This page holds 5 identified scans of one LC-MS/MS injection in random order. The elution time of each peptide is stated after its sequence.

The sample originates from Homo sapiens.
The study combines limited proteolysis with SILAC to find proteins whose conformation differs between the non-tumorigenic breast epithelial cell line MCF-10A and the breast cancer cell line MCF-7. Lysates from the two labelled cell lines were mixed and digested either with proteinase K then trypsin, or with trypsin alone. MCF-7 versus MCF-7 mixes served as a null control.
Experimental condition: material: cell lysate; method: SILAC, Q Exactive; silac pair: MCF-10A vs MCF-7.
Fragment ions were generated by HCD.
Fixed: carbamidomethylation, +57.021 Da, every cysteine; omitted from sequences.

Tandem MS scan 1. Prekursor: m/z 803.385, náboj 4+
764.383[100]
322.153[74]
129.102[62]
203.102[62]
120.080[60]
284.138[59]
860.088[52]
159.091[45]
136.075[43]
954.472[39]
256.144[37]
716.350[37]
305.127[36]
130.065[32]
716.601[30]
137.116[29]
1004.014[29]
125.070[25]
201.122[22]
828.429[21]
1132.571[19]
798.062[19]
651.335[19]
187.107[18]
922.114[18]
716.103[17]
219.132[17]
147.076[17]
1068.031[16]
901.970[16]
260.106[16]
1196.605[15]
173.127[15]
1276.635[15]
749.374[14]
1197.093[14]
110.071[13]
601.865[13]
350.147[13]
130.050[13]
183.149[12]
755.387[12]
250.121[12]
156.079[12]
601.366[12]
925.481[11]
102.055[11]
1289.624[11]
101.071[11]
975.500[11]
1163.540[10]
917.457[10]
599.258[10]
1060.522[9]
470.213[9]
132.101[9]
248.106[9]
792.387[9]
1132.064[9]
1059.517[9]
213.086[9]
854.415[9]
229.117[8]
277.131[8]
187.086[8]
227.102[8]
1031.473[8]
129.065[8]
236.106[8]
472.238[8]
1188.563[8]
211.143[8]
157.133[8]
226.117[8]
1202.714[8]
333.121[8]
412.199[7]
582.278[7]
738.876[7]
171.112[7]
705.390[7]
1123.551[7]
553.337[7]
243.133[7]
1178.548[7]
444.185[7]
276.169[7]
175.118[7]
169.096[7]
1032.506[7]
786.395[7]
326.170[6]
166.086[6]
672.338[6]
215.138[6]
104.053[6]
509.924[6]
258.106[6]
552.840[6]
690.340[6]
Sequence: WYPWWEQQGFFKPEYGRPNVSAANPR
ID confidence: 0.99
Assignments: immonium Q = 101.071; immonium E = 102.055; immonium F = 120.080; immonium Y = 136.075; immonium W = 159.091; y1+ = 175.118; a2+ = 322.153; b2+ = 350.147; int WEQ = 444.185; int PWW = 470.213; y14+++ = 509.924; int PWWE = 599.258; y12++ = 651.335; y24++++ = 716.103; y24++++ isotope = 716.350; y24++++ 2nd isotope = 716.601; y14-H2O++ = 755.387; y14++ = 764.383; y21+++ = 798.062; y8+ = 828.429; y22+++ = 860.088; y16++ = 901.970; y23+++ = 922.114; y9+ = 925.481; y24+++ = 954.472; y17++ = 975.500; y18++ = 1004.014; y19-NH3++ = 1059.517; y19++ = 1068.031; y20-NH3++ = 1123.551; y20++ = 1132.064; y20++ isotope = 1132.571; y21++ = 1196.605; y22++ = 1289.624
RT (min): 61.9

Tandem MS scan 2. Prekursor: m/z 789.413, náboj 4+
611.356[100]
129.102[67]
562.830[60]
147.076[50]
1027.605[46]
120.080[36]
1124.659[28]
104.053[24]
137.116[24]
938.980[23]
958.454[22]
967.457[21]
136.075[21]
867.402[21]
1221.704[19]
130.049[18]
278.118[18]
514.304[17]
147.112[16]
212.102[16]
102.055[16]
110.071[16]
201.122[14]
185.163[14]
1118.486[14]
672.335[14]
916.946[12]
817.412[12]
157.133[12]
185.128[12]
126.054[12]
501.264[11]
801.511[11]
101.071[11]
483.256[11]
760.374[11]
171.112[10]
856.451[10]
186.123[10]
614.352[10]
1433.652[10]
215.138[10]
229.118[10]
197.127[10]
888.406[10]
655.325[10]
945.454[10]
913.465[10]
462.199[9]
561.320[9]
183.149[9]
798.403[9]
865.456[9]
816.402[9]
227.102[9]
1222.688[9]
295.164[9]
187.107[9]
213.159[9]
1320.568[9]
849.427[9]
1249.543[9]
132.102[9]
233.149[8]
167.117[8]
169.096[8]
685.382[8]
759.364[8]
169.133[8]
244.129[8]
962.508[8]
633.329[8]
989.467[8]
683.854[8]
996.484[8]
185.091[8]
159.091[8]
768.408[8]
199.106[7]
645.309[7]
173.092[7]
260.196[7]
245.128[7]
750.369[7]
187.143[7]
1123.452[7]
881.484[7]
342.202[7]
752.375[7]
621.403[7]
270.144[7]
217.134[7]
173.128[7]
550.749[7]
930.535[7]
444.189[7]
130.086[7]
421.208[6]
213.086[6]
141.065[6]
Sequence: KDMSPLSETEMALGKDVTPPPETEVVLIK
ID confidence: 0.99
Assignments: immonium E = 102.055; immonium M = 104.053; y1-H2O+ = 129.102; y1-NH3+ = 130.086; y1+ = 147.112; int AL-CO = 157.133; int LG = 171.112; int LS-CO = 173.128; int SP = 185.091; int AL = 185.128; int VL-CO = 185.163; int GK = 186.123; y3++ = 187.143; int TP = 199.106; int LS = 201.122; int VL = 213.159; b2-NH3+ = 227.102; int EV = 229.118; b2+ = 244.129; y2+ = 260.196; int PPPE = 421.208; b4-H2O+ = 444.189; b4+ = 462.199; y9++ = 514.304; b10-H2O++ = 550.749; y10++ = 562.830; y11++ = 611.356; b18+++ = 645.309; b6-NH3+ = 655.325; b6+ = 672.335; b7+ = 759.364; y7+ = 801.511; b16++ = 867.402; b8+ = 888.406; b17++ = 916.946; y8+ = 930.535; b18-H2O++ = 958.454; b18++ = 967.457; b9+ = 989.467; y9+ = 1027.605; b10+ = 1118.486; y10+ = 1124.659; y11+ = 1221.704; b11+ = 1249.543; b12+ = 1320.568; b13+ = 1433.652
RT (min): 63.0

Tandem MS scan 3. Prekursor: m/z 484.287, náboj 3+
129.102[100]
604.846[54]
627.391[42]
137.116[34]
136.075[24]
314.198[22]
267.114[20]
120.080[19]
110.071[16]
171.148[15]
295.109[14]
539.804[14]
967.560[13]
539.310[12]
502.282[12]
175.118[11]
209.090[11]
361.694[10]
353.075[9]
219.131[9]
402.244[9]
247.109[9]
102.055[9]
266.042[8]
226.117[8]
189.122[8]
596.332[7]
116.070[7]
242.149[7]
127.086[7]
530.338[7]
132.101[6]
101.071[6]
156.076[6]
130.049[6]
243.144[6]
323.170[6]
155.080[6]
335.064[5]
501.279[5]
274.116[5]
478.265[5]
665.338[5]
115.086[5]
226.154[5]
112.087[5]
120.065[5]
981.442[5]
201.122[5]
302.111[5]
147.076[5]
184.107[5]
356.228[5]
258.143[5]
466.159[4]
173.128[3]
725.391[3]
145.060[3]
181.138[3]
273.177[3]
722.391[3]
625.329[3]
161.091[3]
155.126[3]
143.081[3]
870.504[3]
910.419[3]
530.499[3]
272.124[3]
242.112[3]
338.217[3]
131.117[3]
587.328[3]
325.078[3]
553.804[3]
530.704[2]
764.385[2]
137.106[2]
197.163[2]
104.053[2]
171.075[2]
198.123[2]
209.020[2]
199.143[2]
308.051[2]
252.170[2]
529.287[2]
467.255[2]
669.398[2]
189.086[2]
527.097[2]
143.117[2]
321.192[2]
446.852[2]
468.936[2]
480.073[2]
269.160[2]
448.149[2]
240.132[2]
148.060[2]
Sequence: NKLQPGSVPKINR
ID confidence: 0.99
Assignments: immonium Q = 101.071; immonium R-NH3 = 112.087; y1+ = 175.118; b2-NH3+ = 226.117; int PGS = 242.112; b2+ = 243.144; y5++ = 314.198; b3-H2O+ = 338.217; b3+ = 356.228; y3+ = 402.244; b4-NH3+ = 467.255; y4+ = 530.338; y10-H2O++ = 539.310; y10-NH3++ = 539.804; y5+ = 627.391; b7+ = 725.391; y8+ = 870.504; y9+ = 967.560
RT (min): 27.2

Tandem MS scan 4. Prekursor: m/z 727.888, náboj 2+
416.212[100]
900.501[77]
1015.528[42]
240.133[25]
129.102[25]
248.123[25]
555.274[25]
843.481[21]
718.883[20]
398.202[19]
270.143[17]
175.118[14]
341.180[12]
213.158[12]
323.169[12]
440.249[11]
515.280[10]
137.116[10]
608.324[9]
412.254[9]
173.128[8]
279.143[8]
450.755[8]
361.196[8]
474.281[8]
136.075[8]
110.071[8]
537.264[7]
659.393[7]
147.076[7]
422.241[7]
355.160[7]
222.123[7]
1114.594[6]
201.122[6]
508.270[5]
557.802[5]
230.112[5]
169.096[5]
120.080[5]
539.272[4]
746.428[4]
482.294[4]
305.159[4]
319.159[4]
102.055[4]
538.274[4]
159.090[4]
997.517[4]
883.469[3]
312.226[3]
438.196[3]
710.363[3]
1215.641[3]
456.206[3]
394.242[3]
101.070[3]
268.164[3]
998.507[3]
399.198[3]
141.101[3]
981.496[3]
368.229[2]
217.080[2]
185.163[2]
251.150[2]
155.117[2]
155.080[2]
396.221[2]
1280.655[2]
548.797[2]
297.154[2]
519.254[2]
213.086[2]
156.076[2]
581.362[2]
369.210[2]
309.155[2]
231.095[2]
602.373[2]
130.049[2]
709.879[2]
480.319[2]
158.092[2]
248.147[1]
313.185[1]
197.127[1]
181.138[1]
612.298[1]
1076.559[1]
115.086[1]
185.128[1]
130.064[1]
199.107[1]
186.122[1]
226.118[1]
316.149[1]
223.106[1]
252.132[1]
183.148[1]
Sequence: (-17.03)-QKTVDGPSGKLWR
ID confidence: 0.99
Assignments: immonium Q = 101.070; int GP = 155.080; y1-NH3+ = 158.092; immonium W = 159.090; int TV-CO = 173.128; y1+ = 175.118; int GK = 186.122; int TV = 201.122; b2-H2O+ = 222.123; b2-NH3+ = 223.106; b2+ = 240.133; a3+ = 313.185; int TVD = 316.149; b3-H2O+ = 323.169; b3+ = 341.180; y2+ = 361.196; a4+ = 412.254; y7++ = 422.241; b4+ = 440.249; y8++ = 450.755; y3+ = 474.281; y9++ = 508.270; b5-H2O+ = 537.264; y10-H2O++ = 548.797; b5+ = 555.274; y10++ = 557.802; y4+ = 602.373; y11++ = 608.324; b6+ = 612.298; y5+ = 659.393; precursor-H2O++ = 718.883; y6+ = 746.428; y7+ = 843.481; y8-NH3+ = 883.469; y8+ = 900.501; b10+ = 981.496; y9-H2O+ = 997.517; y9-NH3+ = 998.507; y9+ = 1015.528; b11-H2O+ = 1076.559; y10+ = 1114.594; y11+ = 1215.641; b12+ = 1280.655
RT (min): 33.7

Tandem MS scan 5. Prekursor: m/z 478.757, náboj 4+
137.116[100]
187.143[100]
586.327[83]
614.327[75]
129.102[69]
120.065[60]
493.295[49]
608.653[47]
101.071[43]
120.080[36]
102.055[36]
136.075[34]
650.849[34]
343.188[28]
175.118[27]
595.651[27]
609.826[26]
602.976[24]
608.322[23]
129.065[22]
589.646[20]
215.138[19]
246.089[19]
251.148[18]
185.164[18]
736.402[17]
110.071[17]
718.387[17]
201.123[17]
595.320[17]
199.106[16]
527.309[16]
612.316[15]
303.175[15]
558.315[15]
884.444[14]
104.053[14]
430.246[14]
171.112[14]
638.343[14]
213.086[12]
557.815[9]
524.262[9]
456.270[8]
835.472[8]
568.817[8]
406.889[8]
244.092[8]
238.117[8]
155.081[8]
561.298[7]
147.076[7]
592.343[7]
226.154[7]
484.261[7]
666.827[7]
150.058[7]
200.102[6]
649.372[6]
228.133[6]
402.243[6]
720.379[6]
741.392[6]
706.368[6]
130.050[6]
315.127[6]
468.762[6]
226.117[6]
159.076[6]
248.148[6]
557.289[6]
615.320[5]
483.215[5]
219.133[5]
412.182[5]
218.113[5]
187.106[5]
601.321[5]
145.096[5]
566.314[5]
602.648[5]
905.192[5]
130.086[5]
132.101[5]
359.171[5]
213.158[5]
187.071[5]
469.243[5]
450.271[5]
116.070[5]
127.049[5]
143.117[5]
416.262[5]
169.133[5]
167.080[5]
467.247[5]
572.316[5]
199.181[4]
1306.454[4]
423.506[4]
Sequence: AGARQQEGESRLNLVQR
ID confidence: 0.99
Assignments: a2+ = 101.071; immonium E = 102.055; b2+ = 129.065; y1+ = 175.118; b3+ = 200.102; y2+ = 303.175; int QEG = 315.127; y3+ = 402.243; b5+ = 484.261; y8++ = 493.295; y9++ = 557.815; y10++ = 586.327; y15+++ = 595.320; y15+++ isotope = 595.651; b6+ = 612.316; y16+++ = 614.327; y11++ = 650.849; y12-NH3++ = 706.368
RT (min): 26.3